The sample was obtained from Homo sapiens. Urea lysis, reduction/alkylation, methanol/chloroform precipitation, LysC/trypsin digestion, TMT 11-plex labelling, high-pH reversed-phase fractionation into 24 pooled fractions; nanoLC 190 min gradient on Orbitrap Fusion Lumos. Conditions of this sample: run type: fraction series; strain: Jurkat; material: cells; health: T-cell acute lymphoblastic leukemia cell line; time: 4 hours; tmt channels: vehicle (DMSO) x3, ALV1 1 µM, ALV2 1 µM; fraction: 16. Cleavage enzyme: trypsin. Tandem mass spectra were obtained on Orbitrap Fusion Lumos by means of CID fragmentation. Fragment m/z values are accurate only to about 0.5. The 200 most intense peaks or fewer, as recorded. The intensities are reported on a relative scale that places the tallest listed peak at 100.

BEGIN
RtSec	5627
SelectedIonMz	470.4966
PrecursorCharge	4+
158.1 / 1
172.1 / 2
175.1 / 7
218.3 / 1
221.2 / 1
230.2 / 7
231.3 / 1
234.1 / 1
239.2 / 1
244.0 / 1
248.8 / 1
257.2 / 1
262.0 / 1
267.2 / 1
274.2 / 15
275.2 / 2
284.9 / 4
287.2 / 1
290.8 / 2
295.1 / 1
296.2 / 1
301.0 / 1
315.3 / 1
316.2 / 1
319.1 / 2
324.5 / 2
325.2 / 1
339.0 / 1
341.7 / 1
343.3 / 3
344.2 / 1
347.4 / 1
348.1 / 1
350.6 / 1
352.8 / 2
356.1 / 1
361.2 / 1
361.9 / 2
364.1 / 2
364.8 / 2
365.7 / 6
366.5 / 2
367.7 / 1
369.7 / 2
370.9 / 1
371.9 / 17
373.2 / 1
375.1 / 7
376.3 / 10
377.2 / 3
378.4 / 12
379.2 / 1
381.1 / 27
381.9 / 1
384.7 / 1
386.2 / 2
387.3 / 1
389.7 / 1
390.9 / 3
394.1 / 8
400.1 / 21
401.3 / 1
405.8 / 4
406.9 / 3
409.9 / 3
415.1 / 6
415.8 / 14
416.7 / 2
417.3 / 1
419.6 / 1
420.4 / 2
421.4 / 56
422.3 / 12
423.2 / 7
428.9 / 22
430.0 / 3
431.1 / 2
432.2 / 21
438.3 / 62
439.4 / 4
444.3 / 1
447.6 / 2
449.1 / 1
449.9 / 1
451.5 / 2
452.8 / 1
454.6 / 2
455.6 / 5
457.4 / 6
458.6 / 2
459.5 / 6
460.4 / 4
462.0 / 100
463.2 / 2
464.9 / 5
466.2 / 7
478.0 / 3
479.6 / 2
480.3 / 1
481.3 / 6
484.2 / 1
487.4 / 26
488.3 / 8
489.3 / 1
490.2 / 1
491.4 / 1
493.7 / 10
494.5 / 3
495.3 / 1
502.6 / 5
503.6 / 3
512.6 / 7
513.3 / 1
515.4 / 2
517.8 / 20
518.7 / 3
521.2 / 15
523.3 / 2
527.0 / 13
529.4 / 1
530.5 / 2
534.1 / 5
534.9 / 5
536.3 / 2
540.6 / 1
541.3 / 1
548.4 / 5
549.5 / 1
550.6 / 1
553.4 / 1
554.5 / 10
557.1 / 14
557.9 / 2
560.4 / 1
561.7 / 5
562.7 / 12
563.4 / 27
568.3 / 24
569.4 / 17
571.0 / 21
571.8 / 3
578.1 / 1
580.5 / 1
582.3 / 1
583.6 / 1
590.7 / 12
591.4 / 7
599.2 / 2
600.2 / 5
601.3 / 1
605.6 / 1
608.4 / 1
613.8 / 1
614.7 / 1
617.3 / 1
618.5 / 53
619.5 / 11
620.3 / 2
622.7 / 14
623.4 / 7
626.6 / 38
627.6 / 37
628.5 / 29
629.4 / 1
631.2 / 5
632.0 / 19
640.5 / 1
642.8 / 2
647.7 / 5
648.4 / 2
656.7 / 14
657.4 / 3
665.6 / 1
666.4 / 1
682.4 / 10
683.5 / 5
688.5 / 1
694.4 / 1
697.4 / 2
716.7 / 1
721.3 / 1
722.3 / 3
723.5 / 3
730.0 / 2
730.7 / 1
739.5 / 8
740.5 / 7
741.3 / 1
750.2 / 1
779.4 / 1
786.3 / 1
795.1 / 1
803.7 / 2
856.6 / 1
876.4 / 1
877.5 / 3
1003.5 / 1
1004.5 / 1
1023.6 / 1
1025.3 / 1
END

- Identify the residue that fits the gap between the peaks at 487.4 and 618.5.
  Spacing 131.1 -> methionine (M), residue mass 131.0.

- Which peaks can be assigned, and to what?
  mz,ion
175.1,y1 +R
274.2,y2 +V
421.4,y3 +F
568.3,y4 +F
682.4,y5 +N
739.5,y6 +G
562.7,y9 2+ +TFH
487.4,b3 +(tmt)-GLS
618.5,b4 +M
378.4,b5 2+ +H
428.9,b6 2+ +T
571.0,b8 2+ +FH
381.1,b8 3+
656.7,b10 2+ +GN
438.3,b10 3+
400.1,b9 3+ or b2
422.3,y3 M+1
488.3,b3 M+1
619.5,b4 M+1
683.5,y5 M+1

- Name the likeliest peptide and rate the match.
  (tmt)-GLSMHTFHGNFFVR
Probability correct: 0.99

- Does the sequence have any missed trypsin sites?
  No missed sites.

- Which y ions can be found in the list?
  y1, y2, y3, y4, y5, y6 and y9.

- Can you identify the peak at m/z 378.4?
  Ion: b5 2+. m/z: 378.4. Corresponds to the first 5 residues (GLSMH), charge 2+.